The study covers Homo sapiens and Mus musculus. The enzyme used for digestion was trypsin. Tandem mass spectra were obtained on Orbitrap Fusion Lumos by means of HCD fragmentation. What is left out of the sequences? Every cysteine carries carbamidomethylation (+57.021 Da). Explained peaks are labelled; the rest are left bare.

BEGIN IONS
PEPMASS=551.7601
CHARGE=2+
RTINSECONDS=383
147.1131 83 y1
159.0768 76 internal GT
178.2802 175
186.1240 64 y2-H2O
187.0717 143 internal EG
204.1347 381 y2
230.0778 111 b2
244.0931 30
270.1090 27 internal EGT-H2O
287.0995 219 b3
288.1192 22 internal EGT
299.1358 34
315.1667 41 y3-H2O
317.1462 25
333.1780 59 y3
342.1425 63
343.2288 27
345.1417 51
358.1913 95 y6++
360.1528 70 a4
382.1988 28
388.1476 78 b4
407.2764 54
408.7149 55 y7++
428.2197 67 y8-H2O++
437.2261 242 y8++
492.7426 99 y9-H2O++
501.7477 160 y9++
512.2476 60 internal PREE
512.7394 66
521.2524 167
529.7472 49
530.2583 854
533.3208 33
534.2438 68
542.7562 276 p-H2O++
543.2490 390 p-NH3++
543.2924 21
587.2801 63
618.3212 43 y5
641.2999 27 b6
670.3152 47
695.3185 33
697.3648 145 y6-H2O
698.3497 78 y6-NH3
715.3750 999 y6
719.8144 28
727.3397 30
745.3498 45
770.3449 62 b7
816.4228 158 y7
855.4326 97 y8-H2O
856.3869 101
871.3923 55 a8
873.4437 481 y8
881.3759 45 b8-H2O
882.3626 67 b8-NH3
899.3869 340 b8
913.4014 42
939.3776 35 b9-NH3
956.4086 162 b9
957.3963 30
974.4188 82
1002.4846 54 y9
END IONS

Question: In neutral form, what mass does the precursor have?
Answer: A neutral mass of 1101.506 Da follows from (m/z − 1.00728) × 2.

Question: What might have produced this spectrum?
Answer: (carb)-GEGTPREEGK
Probability: 0.90

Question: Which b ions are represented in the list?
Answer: b2, b3, b4, b6, b7, b8 and b9.

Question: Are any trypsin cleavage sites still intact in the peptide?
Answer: Number missed: 1, directly after R6.

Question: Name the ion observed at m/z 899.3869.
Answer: mz=899.3869; ion=b8; description=the first 8 residues (GEGTPREE), charge 1+

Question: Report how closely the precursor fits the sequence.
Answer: A theoretical m/z of 551.7598 puts the error at +0.5 ppm.